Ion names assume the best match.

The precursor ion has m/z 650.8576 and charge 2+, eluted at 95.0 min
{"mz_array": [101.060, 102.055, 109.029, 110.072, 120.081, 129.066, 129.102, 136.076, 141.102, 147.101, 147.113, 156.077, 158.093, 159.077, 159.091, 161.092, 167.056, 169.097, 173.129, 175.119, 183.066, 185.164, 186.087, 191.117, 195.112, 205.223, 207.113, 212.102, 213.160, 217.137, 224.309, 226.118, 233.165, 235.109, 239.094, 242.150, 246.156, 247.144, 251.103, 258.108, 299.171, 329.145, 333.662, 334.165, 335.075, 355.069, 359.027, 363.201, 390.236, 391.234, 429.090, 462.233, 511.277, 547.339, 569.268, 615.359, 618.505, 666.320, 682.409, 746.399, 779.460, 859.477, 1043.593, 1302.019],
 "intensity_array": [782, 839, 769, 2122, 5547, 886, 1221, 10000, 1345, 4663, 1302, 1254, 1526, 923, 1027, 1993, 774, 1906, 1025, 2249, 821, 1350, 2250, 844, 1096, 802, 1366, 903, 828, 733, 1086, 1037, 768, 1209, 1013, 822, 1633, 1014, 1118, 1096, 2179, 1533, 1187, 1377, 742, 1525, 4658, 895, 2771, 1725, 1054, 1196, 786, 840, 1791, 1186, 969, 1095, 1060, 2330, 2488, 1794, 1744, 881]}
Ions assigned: 175.119 [y1]; 615.359 [y5]; 746.399 [y6]; 859.477 [y7]; 1043.593 [y9]; 258.108 [b2]; 329.145 [b3]; 158.093 [y1-17]; 102.055 [E immonium]
Peptide: QEAIIMALQQR
Est. probability: 0.90
Modified residues: none
Chemical formula: C55H97N17O17S
Theoretical neutral mass: 1299.6969 Da
Backbone bonds with an ion: 6 of 10
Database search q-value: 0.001
Species: Chlamydomonas reinhardtii
Stretches of unproven order: Q1-E2, A7-Q10

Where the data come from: The sample was prepared from Chlamydomonas reinhardtii. The study asks how different transition zone proteins control the protein composition of cilia in Chlamydomonas reinhardtii. Cilia were isolated from wild type and three transition zone mutants (tctn1, cep290, nphp4) and profiled by label-free proteomics. The sample: strain: 21gr (CC-1690, mt+); genotype: wild type; material: cilia. Cleavage enzyme: trypsin. These are HCD spectra acquired on Q Exactive HF.